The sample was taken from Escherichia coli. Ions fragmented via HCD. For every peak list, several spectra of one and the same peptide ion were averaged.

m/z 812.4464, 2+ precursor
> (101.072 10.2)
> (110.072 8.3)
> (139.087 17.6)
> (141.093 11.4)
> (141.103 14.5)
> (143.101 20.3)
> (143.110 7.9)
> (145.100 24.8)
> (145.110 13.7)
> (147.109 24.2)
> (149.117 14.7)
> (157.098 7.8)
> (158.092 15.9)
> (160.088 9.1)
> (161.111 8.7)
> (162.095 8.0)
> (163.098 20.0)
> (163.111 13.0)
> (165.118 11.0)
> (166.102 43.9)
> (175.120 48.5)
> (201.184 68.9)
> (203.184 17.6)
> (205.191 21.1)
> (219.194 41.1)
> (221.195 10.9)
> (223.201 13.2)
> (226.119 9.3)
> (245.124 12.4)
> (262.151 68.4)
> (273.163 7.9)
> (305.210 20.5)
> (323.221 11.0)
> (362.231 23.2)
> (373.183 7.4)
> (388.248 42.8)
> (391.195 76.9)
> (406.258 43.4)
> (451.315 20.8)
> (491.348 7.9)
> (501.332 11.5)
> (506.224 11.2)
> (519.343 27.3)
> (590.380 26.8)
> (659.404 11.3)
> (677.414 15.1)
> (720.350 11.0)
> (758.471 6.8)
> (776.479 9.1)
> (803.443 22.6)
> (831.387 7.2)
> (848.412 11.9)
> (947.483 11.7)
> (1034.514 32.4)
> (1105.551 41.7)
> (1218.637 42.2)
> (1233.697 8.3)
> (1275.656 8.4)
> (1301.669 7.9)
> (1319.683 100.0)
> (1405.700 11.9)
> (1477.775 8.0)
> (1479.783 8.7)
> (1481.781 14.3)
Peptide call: (itraq8)-TLASVQTLDESR 0.99
PTMs: an iTRAQ 8-plex tag on the N-terminus
Chemical formula: C61[13C]7H118N19[15N]O25
Monoisotopic mass: 1622.8782 Da
Bonds covered: 10 of 11
Protein: Probable acrylyl-CoA reductase AcuI (acuI, P26646)
Residues: 13-24
Protein's organism: Escherichia coli
Order not shown by the fragments: T7-L8
Peak annotations: y3 (391.20); y2 (262.15); y1 (175.12); b1 (406.26); y11 (1218.64); y10 (1105.55); y9 (1034.51); b2 (519.34); b3 (590.38); prec-H2O²⁺ (803.44); whole tag (305.21); y1-NH3 (158.09); b4 (677.41); y2-NH3 (245.12); y7 (848.41); y8 (947.48); b2-H2O (501.33); b4-H2O (659.40); y4 (506.22); y6 (720.35); immonium Q (101.07); b5 (776.48); b9 (1233.70); a2 (491.35); y3-H2O (373.18); y7-NH3 (831.39); b5-H2O (758.47)